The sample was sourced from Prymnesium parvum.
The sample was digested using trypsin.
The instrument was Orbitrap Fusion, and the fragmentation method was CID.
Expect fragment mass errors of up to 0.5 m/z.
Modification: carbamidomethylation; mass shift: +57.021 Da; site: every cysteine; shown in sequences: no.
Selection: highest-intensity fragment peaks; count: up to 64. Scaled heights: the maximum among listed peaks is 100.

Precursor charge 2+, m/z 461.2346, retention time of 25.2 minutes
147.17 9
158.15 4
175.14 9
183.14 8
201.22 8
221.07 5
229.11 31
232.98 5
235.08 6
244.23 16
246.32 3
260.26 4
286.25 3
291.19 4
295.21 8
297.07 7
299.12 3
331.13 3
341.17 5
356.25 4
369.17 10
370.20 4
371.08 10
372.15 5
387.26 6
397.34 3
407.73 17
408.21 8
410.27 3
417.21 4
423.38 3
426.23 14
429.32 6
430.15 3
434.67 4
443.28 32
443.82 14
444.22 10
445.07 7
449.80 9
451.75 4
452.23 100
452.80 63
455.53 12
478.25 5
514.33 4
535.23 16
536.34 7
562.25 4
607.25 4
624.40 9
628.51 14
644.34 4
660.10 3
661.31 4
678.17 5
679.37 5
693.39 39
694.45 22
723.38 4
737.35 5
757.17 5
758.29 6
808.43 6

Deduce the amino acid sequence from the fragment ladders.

A precursor at m/z 461.2346 with charge 2+ means a neutral mass of 920.455 Da.

Beginning at water plus a proton (19.018), read the y ions from the C-terminus:
y1 147.17: +128.15 = K/Q
y2 244.23: +97.06 = P
y4 535.23: +291.00 = a gap (could be C(+57.02) + M, or K/Q + Y, in either order)
y6 693.39: +158.16 = a gap (could be A + S, or G + T, in either order)
y7 808.43: +115.04 = D
From the last y ion to the whole peptide (MH+): 113.03 = L/I

The b ladder begins at 1.007 (a proton) and is read from the N-terminus:
b2 229.11: +228.10 = a gap (could be D + L/I, or E + V, or M + P, or N + N, in either order)
b3 286.25: +57.14 = G
b4 387.26: +101.01 = T

Reading, N- to C-terminus: LDGT<291.00>P(K/Q) (unresolved stretches are given as masses). Each L may be isoleucine.

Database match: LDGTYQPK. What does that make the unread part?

291.00 = YQ (calculated 291.122)
Total: 920.460 Da calculated, 920.455 Da from the precursor.

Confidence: firm, 99%
Fragment assignments: 147.17 (y1) | 244.23 (y2) | 535.23 (y4) | 693.39 (y6) | 808.43 (y7) | 229.11 (b2) | 286.25 (b3) | 387.26 (b4) | 369.17 (b4-H2O) | 661.31 (b6-NH3) | 758.29 (b7-NH3) | 201.22 (a2) | 452.23 (precursor-H2O++) | 536.34 (y4 isotope) | 694.45 (y6 isotope)